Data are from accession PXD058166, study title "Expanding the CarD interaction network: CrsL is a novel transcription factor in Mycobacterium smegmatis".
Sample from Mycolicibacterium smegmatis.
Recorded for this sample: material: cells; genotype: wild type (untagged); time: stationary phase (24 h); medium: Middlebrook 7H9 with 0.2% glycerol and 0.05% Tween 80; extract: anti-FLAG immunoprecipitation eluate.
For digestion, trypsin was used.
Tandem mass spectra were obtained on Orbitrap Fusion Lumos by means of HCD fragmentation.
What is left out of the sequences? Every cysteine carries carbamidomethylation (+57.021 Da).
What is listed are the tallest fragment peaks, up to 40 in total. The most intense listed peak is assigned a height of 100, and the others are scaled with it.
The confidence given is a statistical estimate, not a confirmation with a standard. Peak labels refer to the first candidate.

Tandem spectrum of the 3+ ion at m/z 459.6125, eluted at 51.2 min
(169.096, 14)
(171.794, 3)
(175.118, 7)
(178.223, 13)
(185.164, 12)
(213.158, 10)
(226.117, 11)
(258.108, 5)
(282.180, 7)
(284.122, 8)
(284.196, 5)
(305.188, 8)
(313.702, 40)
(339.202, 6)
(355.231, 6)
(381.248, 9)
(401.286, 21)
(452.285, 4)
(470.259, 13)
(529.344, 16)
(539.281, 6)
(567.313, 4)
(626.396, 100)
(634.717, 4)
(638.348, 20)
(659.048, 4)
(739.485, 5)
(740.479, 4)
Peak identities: PA internal = 169.10; y1 = 175.12; a2 = 185.16; b2 = 213.16; PQ internal = 226.12; AAD internal = 258.11; PAI internal = 282.18; ADP internal = 284.12; b3 = 284.20; y5-NH3(2+) = 305.19; y5(2+) = 313.70; IPQ internal = 339.20; b4 = 355.23; y3 = 401.29; IPQL internal = 452.29; b5 = 470.26; y4 = 529.34; b6 = 567.31; y5 = 626.40; b7 = 638.35; y6 = 739.49
Call: VIAADPAIPQLLR, secure
Modified residues: none
Calculated mass: 1375.8187 Da
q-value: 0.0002
Protein match: Nitrilase/cyanide hydratase and apolipoprotein N-acyltransferase (MSMEG_3347, A0QXL6)
Location: 127-139